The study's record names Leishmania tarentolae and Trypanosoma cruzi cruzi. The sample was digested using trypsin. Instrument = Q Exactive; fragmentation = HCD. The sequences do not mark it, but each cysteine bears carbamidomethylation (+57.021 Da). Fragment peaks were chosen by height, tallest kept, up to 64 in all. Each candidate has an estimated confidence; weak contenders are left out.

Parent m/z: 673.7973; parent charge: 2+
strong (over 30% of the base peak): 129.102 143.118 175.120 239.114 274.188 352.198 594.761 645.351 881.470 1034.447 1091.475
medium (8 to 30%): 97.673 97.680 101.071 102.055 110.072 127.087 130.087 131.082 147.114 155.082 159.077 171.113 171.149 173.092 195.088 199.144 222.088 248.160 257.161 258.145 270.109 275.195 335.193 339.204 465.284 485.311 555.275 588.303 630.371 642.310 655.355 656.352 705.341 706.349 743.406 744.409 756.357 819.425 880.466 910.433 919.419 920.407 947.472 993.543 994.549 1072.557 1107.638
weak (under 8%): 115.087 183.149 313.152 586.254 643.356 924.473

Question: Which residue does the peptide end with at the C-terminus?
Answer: Residue: lysine (K).

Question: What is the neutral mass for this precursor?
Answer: Neutral mass: 1345.580 Da; formula: (m/z − 1.00728) × 2.

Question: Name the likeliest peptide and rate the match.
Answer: TGPGN[+0.9840]YNSGYSTK
Certainty: firm, 98%

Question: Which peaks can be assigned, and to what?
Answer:
- y1-H2O, 129.102
- y1-NH3, 130.087
- a2, 131.082
- y1, 147.114
- b2, 159.077
- y2, 248.160
- b4, 313.152
- y3, 335.193
- y5, 555.275
- y11-NH3(2+), 586.254
- y11(2+), 594.761
- y6, 642.310
- y7, 756.357
- y8, 919.419
- y9, 1034.447
- y10, 1091.475

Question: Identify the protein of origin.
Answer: Uncharacterized protein (LtaPh_1507700, A0A640KDV4, Leishmania tarentolae), residues 58 to 70.

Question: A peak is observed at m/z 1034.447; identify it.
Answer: m/z 1034.447 corresponds to y9, i.e. the last 9 residues (NYNSGYSTK), charge 1+.